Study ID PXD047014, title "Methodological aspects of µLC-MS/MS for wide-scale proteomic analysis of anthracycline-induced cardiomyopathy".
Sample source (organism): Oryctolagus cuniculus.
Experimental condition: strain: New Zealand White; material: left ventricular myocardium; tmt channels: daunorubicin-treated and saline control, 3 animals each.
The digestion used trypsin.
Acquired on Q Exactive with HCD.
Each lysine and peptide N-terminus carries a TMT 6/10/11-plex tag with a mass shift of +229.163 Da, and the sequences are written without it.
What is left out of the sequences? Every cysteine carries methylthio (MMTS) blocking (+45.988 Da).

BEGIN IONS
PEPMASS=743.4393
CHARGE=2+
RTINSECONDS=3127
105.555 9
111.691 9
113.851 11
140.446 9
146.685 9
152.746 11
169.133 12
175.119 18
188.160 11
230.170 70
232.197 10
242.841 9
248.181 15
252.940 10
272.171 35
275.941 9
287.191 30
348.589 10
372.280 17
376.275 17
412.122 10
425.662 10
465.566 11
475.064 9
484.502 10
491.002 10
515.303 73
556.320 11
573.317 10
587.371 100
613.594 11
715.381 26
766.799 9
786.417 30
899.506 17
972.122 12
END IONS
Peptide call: GLN(deam)EAAIPNK [0.98]
Modified residues: deamidation on N3
Elemental formula: C60[13C]8H114N14[15N]2O20
Precursor mass error: +2.4 ppm
Matched intensity: 55%
Bond coverage: 6 of 9
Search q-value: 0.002
Source protein: Myomesin-1 (MYOM1, A0A5F9DAG5)
Location: 1112-1121
Neutral mass: 1484.864 Da
Order not fixed by the main ion series: L2-N3, E4-A5, P8-N9
Peak assignments:
intact tag	230.170
b1	287.191
a2	372.280
y1	376.275
b3	515.303
y3	587.371
b5	715.381
b6	786.417
b7	899.506